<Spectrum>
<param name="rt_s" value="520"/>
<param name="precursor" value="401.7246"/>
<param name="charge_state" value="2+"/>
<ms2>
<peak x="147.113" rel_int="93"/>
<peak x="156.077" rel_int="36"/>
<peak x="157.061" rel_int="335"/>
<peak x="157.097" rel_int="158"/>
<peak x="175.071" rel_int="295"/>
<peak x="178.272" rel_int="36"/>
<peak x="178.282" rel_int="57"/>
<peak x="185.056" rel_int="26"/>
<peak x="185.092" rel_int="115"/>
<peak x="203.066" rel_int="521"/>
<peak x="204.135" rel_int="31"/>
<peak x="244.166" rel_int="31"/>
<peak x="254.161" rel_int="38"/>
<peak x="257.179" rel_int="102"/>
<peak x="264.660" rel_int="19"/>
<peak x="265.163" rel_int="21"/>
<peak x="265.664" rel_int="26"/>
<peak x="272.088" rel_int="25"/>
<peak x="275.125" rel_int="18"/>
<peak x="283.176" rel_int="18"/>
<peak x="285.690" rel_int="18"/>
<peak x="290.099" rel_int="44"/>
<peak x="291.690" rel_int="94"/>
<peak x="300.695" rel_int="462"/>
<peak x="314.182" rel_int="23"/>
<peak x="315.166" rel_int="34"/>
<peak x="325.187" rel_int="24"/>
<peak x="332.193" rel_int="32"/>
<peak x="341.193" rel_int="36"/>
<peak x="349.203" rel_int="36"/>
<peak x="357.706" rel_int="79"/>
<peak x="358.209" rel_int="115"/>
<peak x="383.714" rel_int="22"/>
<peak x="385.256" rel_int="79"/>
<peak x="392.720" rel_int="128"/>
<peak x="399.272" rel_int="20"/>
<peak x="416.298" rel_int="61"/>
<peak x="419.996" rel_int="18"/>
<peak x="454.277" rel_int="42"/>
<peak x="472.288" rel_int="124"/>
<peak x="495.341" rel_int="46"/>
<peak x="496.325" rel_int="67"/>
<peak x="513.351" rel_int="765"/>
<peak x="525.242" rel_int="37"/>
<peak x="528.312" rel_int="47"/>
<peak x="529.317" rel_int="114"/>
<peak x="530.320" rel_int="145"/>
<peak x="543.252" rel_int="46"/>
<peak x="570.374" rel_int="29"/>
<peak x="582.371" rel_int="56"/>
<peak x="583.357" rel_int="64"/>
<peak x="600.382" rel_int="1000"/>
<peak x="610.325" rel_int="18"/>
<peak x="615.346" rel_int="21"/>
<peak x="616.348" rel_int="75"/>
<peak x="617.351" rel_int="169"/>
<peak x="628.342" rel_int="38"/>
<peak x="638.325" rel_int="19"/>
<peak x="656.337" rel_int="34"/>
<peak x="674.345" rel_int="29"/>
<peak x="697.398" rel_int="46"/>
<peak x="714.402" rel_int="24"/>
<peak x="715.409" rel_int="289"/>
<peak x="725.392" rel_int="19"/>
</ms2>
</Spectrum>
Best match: SDSPRLK [0.99]
PTMs: none
Chemical formula: C33H59N11O12
Calculated mass: 801.4345 Da
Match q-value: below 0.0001
Stretches of unproven order: none
Assigned peaks:
147.113	y1 +K
416.298	y3 +RL
513.351	y4 +P
257.179	y4 2+
600.382	y5 +S
300.695	y5 2+
715.409	y6 +D
358.209	y6 2+
203.066	b2 +SD
290.099	b3 +S
543.252	b5 +PR
656.337	b6 +L
399.272	y3-NH3
495.341	y4-H2O
496.325	y4-NH3
582.371	y5-H2O
583.357	y5-NH3
291.690	y5-H2O 2+
697.398	y6-H2O
349.203	y6-H2O 2+
185.056	b2-H2O
272.088	b3-H2O
525.242	b5-H2O
638.325	b6-H2O
175.071	a2
628.342	a6
392.720	parent-H2O 2+
157.097	internal SP-CO
185.092	internal SP
254.161	internal PR
341.193	internal SPR
454.277	internal SPRL

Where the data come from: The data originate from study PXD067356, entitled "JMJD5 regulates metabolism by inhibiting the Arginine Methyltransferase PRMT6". The study's record names Homo sapiens and Mus musculus. Proteolysis was carried out with trypsin. Instrument: Orbitrap Fusion Lumos (fragmentation by HCD).